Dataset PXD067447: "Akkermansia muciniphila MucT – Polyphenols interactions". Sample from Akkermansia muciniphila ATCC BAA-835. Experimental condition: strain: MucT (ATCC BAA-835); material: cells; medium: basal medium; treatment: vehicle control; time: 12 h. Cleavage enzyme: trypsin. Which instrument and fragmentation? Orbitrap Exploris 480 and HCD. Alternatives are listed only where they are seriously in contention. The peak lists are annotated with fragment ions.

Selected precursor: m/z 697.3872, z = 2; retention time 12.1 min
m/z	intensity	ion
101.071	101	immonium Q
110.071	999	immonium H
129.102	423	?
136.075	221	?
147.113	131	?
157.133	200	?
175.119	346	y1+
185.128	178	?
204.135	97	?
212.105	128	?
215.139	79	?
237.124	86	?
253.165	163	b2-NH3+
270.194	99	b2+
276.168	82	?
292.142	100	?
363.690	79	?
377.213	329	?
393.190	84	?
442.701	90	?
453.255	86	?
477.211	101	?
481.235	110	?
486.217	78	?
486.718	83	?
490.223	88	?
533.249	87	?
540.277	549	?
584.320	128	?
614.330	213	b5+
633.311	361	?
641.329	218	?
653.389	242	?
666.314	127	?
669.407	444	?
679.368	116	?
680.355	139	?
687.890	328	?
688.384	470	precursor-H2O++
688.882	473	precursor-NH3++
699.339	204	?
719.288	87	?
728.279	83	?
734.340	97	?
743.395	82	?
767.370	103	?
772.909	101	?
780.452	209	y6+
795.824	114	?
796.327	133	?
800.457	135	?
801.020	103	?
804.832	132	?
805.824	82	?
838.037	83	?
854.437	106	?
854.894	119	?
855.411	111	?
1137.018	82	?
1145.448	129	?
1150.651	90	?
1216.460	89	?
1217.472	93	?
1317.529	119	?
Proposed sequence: LRQTDQLNHLR
P(correct): 80%
Lower-ranked matches: none of these - 20%
Precursor neutral mass: 1392.760 Da